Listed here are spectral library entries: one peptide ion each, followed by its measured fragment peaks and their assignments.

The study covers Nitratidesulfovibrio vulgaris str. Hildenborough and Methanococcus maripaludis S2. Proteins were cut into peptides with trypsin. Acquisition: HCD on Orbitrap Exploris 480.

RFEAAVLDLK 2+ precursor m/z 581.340
100.270 = 18
100.280 = 26
104.054 = 17
110.072 = 28
120.081 = 31 = imm. F
129.103 = 230 = y1-H2O
130.068 = 20
130.087 = 118 = y1-NH3
136.064 = 17
136.078 = 40
147.113 = 250 = y1
159.092 = 32
170.063 = 17
171.113 = 19 = internal AV
173.131 = 17
175.120 = 36
185.165 = 23 = internal VL-CO
193.098 = 45
201.124 = 25 = internal LD-CO
213.161 = 37 = internal VL
221.092 = 20
229.120 = 36 = internal LD
242.190 = 42 = y2-H2O
260.198 = 363 = y2
270.183 = 49
312.231 = 35
328.192 = 17
369.252 = 52
375.226 = 67 = y3
383.267 = 140
417.711 = 20
433.219 = 25 = b3
437.318 = 17
454.342 = 30
482.336 = 99
483.332 = 22
488.312 = 28 = y4
572.341 = 37
572.831 = 60
575.296 = 111 = b5
596.417 = 24
618.362 = 19
619.357 = 18
641.376 = 63
646.371 = 39 = a6
657.337 = 26 = b6-NH3
674.365 = 228 = b6
754.463 = 19
759.457 = 50 = a7
787.451 = 98 = b7
804.477 = 17
808.341 = 17
821.422 = 20
830.507 = 36
834.420 = 26
869.480 = 23
885.453 = 62 = b8-NH3
891.442 = 36
902.477 = 999 = b8
917.438 = 20
940.529 = 23
974.447 = 38
1015.562 = 139 = b9
1033.579 = 23
Confidence: very high

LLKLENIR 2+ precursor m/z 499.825
102.055 = 23 = imm. E
104.053 = 104
110.072 = 25
112.088 = 13 = imm. R-NH3
120.081 = 30
129.067 = 22
129.103 = 643
136.076 = 47
147.114 = 15
158.093 = 14 = y1-NH3
175.120 = 99 = y1
197.129 = 77
197.165 = 22
199.181 = 386 = a2
215.140 = 94
227.176 = 87 = b2
242.187 = 85 = internal LK
243.137 = 18
246.092 = 35
250.120 = 24
251.151 = 22
262.152 = 41
272.173 = 29
288.205 = 17 = y2
292.168 = 15
355.273 = 27 = b3
356.168 = 13
361.221 = 82
378.226 = 162 = y6-NH3(2+)
386.739 = 645 = y6(2+)
402.247 = 76 = y3
415.230 = 15
423.739 = 43
443.282 = 243 = y7(2+)
450.344 = 17 = b4-H2O
468.356 = 62 = b4
472.309 = 24
474.306 = 54
482.314 = 29
491.316 = 21
505.274 = 34
510.267 = 16
513.275 = 17 = y4-H2O
531.291 = 349 = y4
553.780 = 31
562.293 = 55
589.334 = 66
627.813 = 49
634.327 = 13
644.257 = 16
644.375 = 999 = y5
654.360 = 15
663.869 = 16
700.367 = 14
712.443 = 13
718.377 = 127
755.446 = 44 = y6-NH3
772.315 = 16
772.471 = 941 = y6
846.470 = 60
885.556 = 124 = y7
1005.439 = 21
1009.531 = 26
1010.552 = 15
Confidence: very high

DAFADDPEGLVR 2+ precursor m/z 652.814
102.055 = 37 = imm. E
104.054 = 37
110.072 = 116
120.081 = 435 = imm. F
129.103 = 202
136.076 = 92
141.103 = 33
143.119 = 34
147.114 = 49
157.134 = 40
159.079 = 61 = a2
159.093 = 36
159.113 = 155
169.098 = 47
169.134 = 122
173.129 = 52
175.120 = 157 = y1
185.130 = 36
185.166 = 32
187.074 = 71 = b2
187.108 = 255
191.119 = 49
197.129 = 144
201.125 = 43
219.114 = 49
258.145 = 92
268.166 = 57
289.120 = 30
310.214 = 224
319.673 = 51
334.141 = 117 = b3
381.249 = 39
381.293 = 34
404.227 = 32
409.284 = 112
444.295 = 40 = y4
454.269 = 33
480.323 = 69
523.811 = 281
541.285 = 32
549.338 = 40
559.331 = 123
559.839 = 44
587.826 = 137
590.336 = 31
638.340 = 999
643.342 = 211
670.393 = 380 = y6
737.409 = 235
775.414 = 34
776.417 = 47
785.419 = 90 = y7
808.479 = 35
844.414 = 34
850.493 = 260
889.502 = 30
900.444 = 208 = y8
949.567 = 91
971.481 = 199 = y9
1018.537 = 56
1046.617 = 367
1117.657 = 72
1118.615 = 56
1129.569 = 36
Confidence: very high

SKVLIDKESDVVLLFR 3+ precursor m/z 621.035
102.055 = 70 = imm. E
104.053 = 143
110.071 = 65
120.081 = 72 = imm. F
129.102 = 999
175.119 = 108 = y1
185.165 = 72 = internal VL-CO
198.124 = 70 = b2-H2O
199.181 = 86
213.160 = 117 = internal VL
216.135 = 418 = b2
226.083 = 82
226.117 = 65
244.130 = 104 = internal DK
256.166 = 65
258.109 = 74
297.192 = 121 = b3-H2O
315.203 = 227 = b3
322.189 = 89 = y2
341.182 = 62
428.289 = 90 = b4
435.273 = 237 = y3
469.250 = 95
541.374 = 62 = b5
543.326 = 177
548.357 = 459 = y4
549.367 = 82
558.303 = 118 = b10(2+)
593.836 = 65
603.351 = 174 = y10(2+)
607.838 = 72 = b11(2+)
627.328 = 58
647.425 = 410 = y5
660.866 = 185 = y11(2+)
662.338 = 61
662.845 = 72
672.369 = 69
679.346 = 131
698.404 = 70
717.406 = 208 = y12(2+)
719.864 = 120
720.362 = 176
744.375 = 66
744.874 = 132
746.502 = 168 = y6
753.389 = 80
769.398 = 67
769.890 = 84
773.946 = 423 = y13(2+)
792.430 = 64
800.426 = 139
801.418 = 110
823.480 = 492 = y14(2+)
835.422 = 86
861.519 = 131 = y7
900.466 = 70
937.490 = 137
948.554 = 333 = y8
1068.533 = 75
1069.516 = 64
1077.596 = 301 = y9
1115.607 = 64 = b10
1205.698 = 65 = y10
1320.719 = 146 = y11
Confidence: very high

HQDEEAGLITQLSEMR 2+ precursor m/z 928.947
103.167 = 192
103.220 = 178
103.276 = 115
110.072 = 999 = imm. H
120.081 = 196
129.103 = 422
136.076 = 267
147.113 = 104
155.094 = 260
175.120 = 531 = y1
201.124 = 83 = internal LS
223.157 = 237
249.098 = 246 = b2-NH3
249.160 = 96
251.152 = 185
266.126 = 763 = b2
306.162 = 203 = y2
334.177 = 128
363.142 = 94 = b3-H2O
381.154 = 221 = b3
428.265 = 83
510.192 = 207 = b4
522.237 = 192 = y4
635.321 = 151 = y5
639.236 = 318 = b5
640.262 = 96
709.326 = 100
710.272 = 304 = b6
763.380 = 143 = y6
767.299 = 120 = b7
780.359 = 123
851.414 = 145 = y15-H2O(2+)
860.420 = 109 = y15(2+)
864.428 = 604 = y7
880.388 = 267 = b8
893.421 = 134
899.439 = 84
907.437 = 97
910.471 = 156
911.437 = 616
911.925 = 216
919.440 = 88
919.944 = 449 = prec-H2O(2+)
922.801 = 93
926.468 = 235
977.517 = 432 = y8
978.507 = 97
993.471 = 333 = b9
1039.550 = 200
1040.520 = 94
1090.596 = 166 = y9
1147.622 = 707 = y10
1155.535 = 85
1218.660 = 524 = y11
1219.644 = 180
1264.613 = 137
1267.652 = 135
1287.491 = 112
1347.687 = 259 = y12
1476.738 = 296 = y13
1591.773 = 819 = y14
1605.824 = 136
1606.798 = 124
1719.820 = 166 = y15
Confidence: very high

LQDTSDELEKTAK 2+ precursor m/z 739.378
110.071 = 352
129.102 = 382 = y1-H2O
131.118 = 232
147.113 = 156 = y1
186.124 = 70
218.150 = 70 = y2
219.117 = 91
225.124 = 111 = b2-NH3
242.150 = 321 = b2
244.094 = 74
259.093 = 103
260.198 = 67
266.162 = 123
284.173 = 231
357.176 = 141 = b3
398.215 = 131
447.293 = 97 = y4
479.175 = 67
480.178 = 122
536.788 = 83
561.285 = 200 = y10(2+)
565.271 = 75
576.335 = 83 = y5
590.280 = 143
601.310 = 110
618.803 = 96 = y11(2+)
652.336 = 129
657.330 = 73
665.833 = 97
666.335 = 205
673.830 = 121 = y12-H2O(2+)
674.325 = 274 = y12-NH3(2+)
675.343 = 430
682.832 = 149 = y12(2+)
689.423 = 91 = y6
703.361 = 92
707.360 = 85
712.849 = 76
721.376 = 156
721.865 = 363
730.378 = 643
730.876 = 999
734.340 = 136
744.377 = 93
775.415 = 172
804.407 = 74
818.464 = 127 = y7
888.495 = 150
917.496 = 129
933.493 = 97 = y8
1003.518 = 125
1020.524 = 201 = y9
1080.556 = 123
1103.520 = 84
1104.571 = 125
1121.570 = 195 = y10
1191.601 = 91
1194.598 = 331
1218.584 = 68 = y11-H2O
1231.610 = 80
1236.596 = 698 = y11
1331.658 = 105
1332.653 = 124
1349.672 = 230
Confidence: very high